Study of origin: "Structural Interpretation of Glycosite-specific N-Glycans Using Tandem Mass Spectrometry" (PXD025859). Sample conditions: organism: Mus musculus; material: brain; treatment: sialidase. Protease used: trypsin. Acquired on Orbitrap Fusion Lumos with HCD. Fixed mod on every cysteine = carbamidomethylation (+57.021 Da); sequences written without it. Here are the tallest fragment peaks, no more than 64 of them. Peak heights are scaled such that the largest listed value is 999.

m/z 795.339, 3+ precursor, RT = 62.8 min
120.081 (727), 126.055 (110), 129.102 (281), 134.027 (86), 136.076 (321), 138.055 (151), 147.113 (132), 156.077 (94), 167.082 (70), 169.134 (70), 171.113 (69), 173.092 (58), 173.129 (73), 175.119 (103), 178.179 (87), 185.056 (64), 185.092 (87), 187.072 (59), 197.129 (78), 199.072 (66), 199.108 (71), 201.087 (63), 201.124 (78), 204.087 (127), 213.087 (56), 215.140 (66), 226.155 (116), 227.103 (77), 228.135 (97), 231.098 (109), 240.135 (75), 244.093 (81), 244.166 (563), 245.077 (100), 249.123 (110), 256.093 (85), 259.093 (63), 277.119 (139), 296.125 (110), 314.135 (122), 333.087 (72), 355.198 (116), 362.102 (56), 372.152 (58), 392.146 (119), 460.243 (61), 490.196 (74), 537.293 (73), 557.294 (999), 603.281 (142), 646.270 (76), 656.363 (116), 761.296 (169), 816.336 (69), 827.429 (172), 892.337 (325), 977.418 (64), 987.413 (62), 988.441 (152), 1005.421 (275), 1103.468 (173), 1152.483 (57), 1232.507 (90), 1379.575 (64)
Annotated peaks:
- 147.11: y1 +K
- 244.17: y2 +P
- 460.24: y4 +SE
- 557.29: y5 +P
- 656.36: y6 +V
- 988.44: y9 +CGN(deam)
- 1103.47: y10 +D
- 1232.51: y11 +E
- 1379.58: y12 +F
- 646.27: b6
- 761.30: b7 +D
- 892.34: b8 +M
- 1005.42: b9 +I
- 1152.48: b10 +F
- 129.10: y1-H2O
- 226.16: y2-H2O
- 355.20: y3-H2O
- 185.06: b2-H2O
- 256.09: b3-H2O
- 987.41: b9-H2O
- 167.08: int PS-H2O
- 169.13: int VP-CO
- 173.09: int AQ(deam)-CO
- 185.09: int PS
- 197.13: int VP
- 199.11: int EP-CO
- 201.09: int AQ(deam)
- 227.10: int EP
- 245.08: int ED
- 249.12: int FE-CO
- 277.12: int FE
- 296.13: int PSE-H2O
- 314.14: int PSE
- 333.09: int DCG
- 362.10: int DDM
- 392.15: int FED
- 490.20: int KDDM
- 120.08: Imm-F
Potential peptides:
1. DSAQ(deam)KDDMIFEDCGN(deam)VPSEPK, 95%
Intensity explained: 71%; Cleavages seen: 12 of 20; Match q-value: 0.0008; Neutral mass: 2382.995 Da